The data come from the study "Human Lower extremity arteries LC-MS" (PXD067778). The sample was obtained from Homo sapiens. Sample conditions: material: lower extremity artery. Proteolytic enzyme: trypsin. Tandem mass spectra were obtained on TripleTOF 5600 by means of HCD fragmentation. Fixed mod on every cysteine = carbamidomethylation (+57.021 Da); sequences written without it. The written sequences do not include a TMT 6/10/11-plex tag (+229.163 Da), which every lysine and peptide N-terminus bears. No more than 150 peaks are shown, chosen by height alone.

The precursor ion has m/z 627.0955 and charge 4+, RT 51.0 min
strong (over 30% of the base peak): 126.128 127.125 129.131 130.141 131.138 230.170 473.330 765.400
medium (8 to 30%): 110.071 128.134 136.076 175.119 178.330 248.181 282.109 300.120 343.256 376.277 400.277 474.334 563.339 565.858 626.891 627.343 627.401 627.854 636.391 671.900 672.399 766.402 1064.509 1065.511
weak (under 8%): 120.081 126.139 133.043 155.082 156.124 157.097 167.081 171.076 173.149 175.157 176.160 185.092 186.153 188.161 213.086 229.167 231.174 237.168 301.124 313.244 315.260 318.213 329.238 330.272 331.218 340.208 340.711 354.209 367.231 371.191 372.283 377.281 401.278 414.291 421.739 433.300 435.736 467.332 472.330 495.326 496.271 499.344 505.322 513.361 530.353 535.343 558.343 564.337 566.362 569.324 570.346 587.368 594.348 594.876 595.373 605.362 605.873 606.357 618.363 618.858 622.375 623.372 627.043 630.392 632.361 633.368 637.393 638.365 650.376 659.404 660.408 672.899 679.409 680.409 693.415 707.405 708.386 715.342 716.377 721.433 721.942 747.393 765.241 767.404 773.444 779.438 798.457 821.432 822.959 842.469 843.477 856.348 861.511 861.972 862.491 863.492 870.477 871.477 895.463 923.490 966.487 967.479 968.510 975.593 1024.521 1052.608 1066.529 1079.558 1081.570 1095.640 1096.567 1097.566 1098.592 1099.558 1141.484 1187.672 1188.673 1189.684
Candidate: IGYSDPSDVPDKHYPK (confidence 0.99)
Theoretical neutral mass: 2504.3520 Da; Error: +0.4 ppm; Share of listed intensity explained: 67%; Cleavages seen: 13 of 15; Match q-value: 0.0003; Observed mass: 2504.353 Da
Annotated peaks:
| m/z | ion |
|---|---|
| 110.071 | imm H |
| 126.128 | reporter |
| 127.125 | reporter |
| 128.134 | reporter |
| 129.131 | reporter |
| 130.141 | reporter |
| 131.138 | reporter |
| 136.076 | imm Y |
| 157.097 | internal PS-CO |
| 167.081 | internal PS-H2O |
| 185.092 | internal PS |
| 213.086 | internal DP |
| 230.170 | whole tag |
| 231.174 | whole tag 13C |
| 237.168 | y2 2+ |
| 282.109 | internal SDP-H2O |
| 300.120 | internal SDP |
| 301.124 | internal SDP 13C |
| 315.260 | a1 |
| 343.256 | b1 |
| 372.283 | a2 |
| 376.277 | y1 |
| 377.281 | y1 13C |
| 400.277 | b2 |
| 401.278 | b2 13C |
| 467.332 | internal KH-CO |
| 473.330 | y2 |
| 474.334 | y2 13C |
| 495.326 | internal KH |
| 535.343 | a3 |
| 563.339 | b3 |
| 564.337 | b3 13C |
| 565.858 | y5 2+ |
| 566.362 | y5 2+ 13C |
| 570.346 | internal PDK |
| 622.375 | a4 |
| 623.372 | y6 2+ |
| 632.361 | b4-H2O |
| 633.368 | b4-H2O 13C |
| 636.391 | y3 |
| 637.393 | y3 13C |
| 650.376 | b4 |
| 671.900 | y7 2+ |
| 672.399 | y7 2+ 13C |
| 672.899 | y7 2+ 13C2 |
| 707.405 | internal PDKH |
| 721.433 | y8 2+ |
| 747.393 | b5-H2O |
| 765.400 | b5 |
| 766.402 | b5 13C |
| 767.404 | b5 13C2 |
| 773.444 | y4 |
| 1064.509 | b8 |
| 1065.511 | b8 13C |